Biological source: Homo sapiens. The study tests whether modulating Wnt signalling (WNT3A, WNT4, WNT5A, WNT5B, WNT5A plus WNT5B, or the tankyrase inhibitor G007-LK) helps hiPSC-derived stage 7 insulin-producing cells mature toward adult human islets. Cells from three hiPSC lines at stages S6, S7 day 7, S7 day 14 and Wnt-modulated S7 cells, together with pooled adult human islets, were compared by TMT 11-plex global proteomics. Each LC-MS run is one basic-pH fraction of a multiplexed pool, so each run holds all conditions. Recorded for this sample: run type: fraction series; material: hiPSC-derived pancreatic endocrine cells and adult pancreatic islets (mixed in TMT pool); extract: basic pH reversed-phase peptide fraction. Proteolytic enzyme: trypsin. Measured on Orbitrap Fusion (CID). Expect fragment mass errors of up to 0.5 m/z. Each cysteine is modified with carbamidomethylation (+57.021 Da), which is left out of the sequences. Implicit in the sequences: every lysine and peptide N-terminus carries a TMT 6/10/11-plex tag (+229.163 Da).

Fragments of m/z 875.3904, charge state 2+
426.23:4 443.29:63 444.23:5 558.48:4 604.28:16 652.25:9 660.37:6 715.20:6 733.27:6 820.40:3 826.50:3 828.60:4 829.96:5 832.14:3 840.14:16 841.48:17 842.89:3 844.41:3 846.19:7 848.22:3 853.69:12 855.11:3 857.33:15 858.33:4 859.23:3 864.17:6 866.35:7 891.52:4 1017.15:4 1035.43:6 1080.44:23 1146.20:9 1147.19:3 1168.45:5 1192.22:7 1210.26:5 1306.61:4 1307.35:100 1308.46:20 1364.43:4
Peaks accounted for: y5 at 443.29; y5 13C at 444.23; b3 at 604.28; b4-H2O at 715.20; b4 at 733.27; b5 at 846.19; precursor-H2O(2+) at 866.35; y10 at 1017.15; y11 at 1146.20; y11 13C at 1147.19; b8 at 1192.22; b9 at 1307.35; b9 13C at 1308.46; b10 at 1364.43
Peptide matches:
- VCDELGCEN(+0.98)GPGGR (prob. 0.80)
- anything else (prob. 0.20)
Measured neutral mass: 1748.766 Da